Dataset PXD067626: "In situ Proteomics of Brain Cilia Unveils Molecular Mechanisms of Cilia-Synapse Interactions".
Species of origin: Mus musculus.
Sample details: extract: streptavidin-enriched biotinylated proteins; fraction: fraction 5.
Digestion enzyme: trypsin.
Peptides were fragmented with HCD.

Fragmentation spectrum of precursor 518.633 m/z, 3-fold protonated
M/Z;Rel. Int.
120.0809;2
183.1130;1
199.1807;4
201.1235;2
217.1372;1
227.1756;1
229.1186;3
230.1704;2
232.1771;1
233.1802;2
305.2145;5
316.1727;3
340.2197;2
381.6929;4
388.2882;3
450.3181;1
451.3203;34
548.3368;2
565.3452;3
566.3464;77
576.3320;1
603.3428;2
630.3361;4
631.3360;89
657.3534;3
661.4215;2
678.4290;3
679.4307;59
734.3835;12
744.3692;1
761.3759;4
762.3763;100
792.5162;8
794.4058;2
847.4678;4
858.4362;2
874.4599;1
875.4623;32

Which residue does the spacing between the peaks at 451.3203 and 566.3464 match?
Between the peaks lies a gap of 115.0261, matching aspartate (D), for which the residue mass is 115.0269.

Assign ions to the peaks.
451.3203 → y1
566.3464 → y2
679.4307 → y3
340.2197 → y3²⁺
792.5162 → y4
631.3360 → b3
762.3763 → b4
875.4623 → b5
548.3368 → y2-H2O
661.4215 → y3-H2O
744.3692 → b4-H2O
858.4362 → b5-NH3
603.3428 → a3
734.3835 → a4
847.4678 → a5
199.1807 → LL-CO internal
201.1235 → LD-CO internal
227.1756 → LL internal
229.1186 → LD internal
305.2145 → intact tag

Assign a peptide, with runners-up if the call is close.
[+304.2071]-PDNMLLDK[+304.2071] (confidence 99%)

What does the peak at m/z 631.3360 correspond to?
Peak m/z 631.3360 -> b3: the first 3 residues (PDN), charge 1+.

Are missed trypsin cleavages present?
Count: 0.

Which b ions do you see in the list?
b3, b4 and b5.

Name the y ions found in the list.
y1, y2, y3 and y4.